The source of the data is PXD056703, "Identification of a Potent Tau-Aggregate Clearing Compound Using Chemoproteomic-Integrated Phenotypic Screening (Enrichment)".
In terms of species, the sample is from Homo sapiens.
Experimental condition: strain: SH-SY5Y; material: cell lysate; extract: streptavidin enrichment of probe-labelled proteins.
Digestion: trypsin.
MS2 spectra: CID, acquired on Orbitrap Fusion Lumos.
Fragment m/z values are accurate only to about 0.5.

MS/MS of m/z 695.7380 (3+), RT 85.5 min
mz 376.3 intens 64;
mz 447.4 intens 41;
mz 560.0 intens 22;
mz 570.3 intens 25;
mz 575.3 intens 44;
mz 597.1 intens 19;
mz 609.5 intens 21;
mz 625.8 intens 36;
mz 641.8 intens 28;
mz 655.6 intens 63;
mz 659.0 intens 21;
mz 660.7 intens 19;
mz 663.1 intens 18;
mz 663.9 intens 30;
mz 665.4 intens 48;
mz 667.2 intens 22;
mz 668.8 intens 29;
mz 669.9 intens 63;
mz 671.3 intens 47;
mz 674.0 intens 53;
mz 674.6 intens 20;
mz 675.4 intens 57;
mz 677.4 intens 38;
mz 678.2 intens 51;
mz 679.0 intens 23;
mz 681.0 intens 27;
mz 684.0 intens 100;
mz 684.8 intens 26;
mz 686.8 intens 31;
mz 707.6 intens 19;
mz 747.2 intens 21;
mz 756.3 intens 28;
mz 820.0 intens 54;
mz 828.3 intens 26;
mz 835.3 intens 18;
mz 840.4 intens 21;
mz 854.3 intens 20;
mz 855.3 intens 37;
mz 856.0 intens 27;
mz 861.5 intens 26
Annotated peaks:
376.3: y_1 +K(+229.16)
447.4: y_2 +A
575.3: y_3 +Q
669.9: y_9++
560.0: b_7++
674.6: b_9++ +QT
756.3: b_10++ +Y
820.0: b_11++ +Q
855.3: b_12++ +A
Proposed peptide: LYK(+229.16)LELEQTYQAK(+229.16) (prob. 98%)
Modified residues: a TMT 6/10/11-plex tag on K3 and a TMT 6/10/11-plex tag on K13
Chemical formula: C91[13C]8H159N19[15N]2O27
Backbone bonds with an ion: 6 of 12
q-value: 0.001
Protein: Lamin-B2 (LMNB2, Q03252)
Observed mass: 2084.192 Da
Order not fixed by the main ion series: L1-L4, E5-E7, Q8-T9